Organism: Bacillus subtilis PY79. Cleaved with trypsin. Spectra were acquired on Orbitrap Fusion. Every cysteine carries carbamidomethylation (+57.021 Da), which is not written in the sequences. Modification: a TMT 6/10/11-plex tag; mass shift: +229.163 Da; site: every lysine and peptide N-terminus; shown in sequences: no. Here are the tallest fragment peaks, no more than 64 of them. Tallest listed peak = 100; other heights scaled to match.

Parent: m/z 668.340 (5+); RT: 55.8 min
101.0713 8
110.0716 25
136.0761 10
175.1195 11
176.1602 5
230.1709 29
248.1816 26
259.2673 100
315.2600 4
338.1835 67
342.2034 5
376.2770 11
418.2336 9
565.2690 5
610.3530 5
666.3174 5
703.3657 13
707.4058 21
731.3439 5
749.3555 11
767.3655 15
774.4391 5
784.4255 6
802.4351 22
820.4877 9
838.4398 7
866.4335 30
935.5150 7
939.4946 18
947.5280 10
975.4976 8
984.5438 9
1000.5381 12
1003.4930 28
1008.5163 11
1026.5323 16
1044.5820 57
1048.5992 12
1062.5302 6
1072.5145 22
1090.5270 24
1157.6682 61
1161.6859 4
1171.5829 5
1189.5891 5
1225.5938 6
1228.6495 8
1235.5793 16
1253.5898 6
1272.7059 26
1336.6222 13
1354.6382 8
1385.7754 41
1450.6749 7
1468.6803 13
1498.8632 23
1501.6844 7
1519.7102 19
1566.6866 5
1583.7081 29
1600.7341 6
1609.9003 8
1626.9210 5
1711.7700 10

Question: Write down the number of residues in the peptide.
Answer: A total of 24 residues.

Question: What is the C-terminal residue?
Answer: Residue: arginine (R).

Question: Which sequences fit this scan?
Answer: GMM(+15.99)TTVHSYTNDQQILDLPHKDYR
Est. probability: 95%

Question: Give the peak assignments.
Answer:
| m/z | ion |
|---|---|
| 101.0713 | immonium Q |
| 110.0716 | immonium H |
| 136.0761 | immonium Y |
| 175.1195 | y1 |
| 230.1709 | cleaved tag |
| 338.1835 | y2 |
| 342.2034 | int(ILD) |
| 418.2336 | b2 |
| 565.2690 | b3 |
| 610.3530 | int(HKD) |
| 666.3174 | b4 |
| 703.3657 | b5-CH4SO |
| 707.4058 | int(PHKD) |
| 749.3555 | b5-H2O |
| 767.3655 | b5 |
| 802.4351 | b6-CH4SO |
| 838.4398 | a6 |
| 866.4335 | b6 |
| 935.5150 | y13²⁺ |
| 939.4946 | b7-CH4SO |
| 947.5280 | y5 |
| 975.4976 | a7 |
| 1003.4930 | b7 |
| 1026.5323 | b8-CH4SO |
| 1044.5820 | y6 |
| 1062.5302 | a8 |
| 1072.5145 | b8-H2O |
| 1090.5270 | b8 |
| 1157.6682 | y7 |
| 1189.5891 | b9-CH4SO |
| 1225.5938 | a9 |
| 1235.5793 | b9-H2O |
| 1253.5898 | b9 |
| 1336.6222 | b10-H2O |
| 1354.6382 | b10 |
| 1385.7754 | y9 |
| 1450.6749 | b11-H2O |
| 1468.6803 | b11 |
| 1498.8632 | y10 |
| 1519.7102 | b12-CH4SO |
| 1566.6866 | b12-NH3 |
| 1583.7081 | b12 |
| 1609.9003 | y11-NH3 |
| 1626.9210 | y11 |
| 1711.7700 | b13 |

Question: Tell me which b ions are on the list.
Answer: b2, b3, b4, b5, b6, b7, b8, b9, b10, b11, b12 and b13.

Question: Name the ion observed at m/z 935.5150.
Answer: The peak at m/z 935.5150 is the ion y13²⁺, which here means the last 13 residues (DQQILDLPHKDYR), charge 2+.

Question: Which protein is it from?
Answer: Glyceraldehyde-3-phosphate dehydrogenase 1 (gapA, P09124), residues 173 to 196.